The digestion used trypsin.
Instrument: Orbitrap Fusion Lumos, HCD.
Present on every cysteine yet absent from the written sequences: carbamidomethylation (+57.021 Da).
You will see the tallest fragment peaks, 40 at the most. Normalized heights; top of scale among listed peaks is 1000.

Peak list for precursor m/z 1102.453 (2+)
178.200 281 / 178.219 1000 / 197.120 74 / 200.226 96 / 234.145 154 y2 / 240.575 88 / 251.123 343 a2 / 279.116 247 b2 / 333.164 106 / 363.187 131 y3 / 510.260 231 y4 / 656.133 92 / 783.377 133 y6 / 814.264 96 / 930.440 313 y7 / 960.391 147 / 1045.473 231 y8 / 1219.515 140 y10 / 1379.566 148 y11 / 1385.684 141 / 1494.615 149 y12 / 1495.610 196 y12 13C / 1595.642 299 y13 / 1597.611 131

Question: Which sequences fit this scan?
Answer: MFGSSVTDCSSN[+0.9840]FCLFESK
Estimated probability: 98%
Other candidates: none

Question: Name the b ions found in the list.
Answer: b2.